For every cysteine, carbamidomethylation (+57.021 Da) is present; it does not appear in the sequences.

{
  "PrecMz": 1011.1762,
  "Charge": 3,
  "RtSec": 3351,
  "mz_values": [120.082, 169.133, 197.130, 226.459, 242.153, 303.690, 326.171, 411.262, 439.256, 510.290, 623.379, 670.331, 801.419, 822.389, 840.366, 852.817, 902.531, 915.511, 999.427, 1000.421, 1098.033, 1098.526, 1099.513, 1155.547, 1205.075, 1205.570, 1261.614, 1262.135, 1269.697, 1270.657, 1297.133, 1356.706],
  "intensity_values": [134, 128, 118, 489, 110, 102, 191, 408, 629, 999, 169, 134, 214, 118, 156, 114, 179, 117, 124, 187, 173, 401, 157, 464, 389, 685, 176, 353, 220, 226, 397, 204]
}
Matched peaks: 915.51: y8, 1269.70: y12, 1356.71: y13, 1098.03: y21^2, 1155.55: y22^2, 1205.08: y23^2, 1261.61: y24^2, 1297.13: y25^2, 326.17: b3, 439.26: b4, 510.29: b5, 623.38: b6, 411.26: a4, 1098.53: y21^2 isotope, 1205.57: y23^2 isotope
What it could be:
1) [Gln->pyro-Glu]-QTLIALVDGTGLDEHESPGEATLQVIEGR (0.90)
Molecular formula: C130H211N35O48
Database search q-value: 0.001
Measured neutral mass: 3030.507 Da
Order not fixed by the main ion series: Q1-L3, G9-E16, P18-A21, T22-R29

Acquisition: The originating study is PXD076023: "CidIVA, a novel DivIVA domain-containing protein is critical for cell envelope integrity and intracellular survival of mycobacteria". Sample conditions: organism: Mycobacterium smegmatis; material: cell lysate immunoprecipitate; treatment: anti-FLAG pull-down; time: 12 h growth. Proteolysis was carried out with trypsin. Instrument: orbitrap (fragmentation by HCD).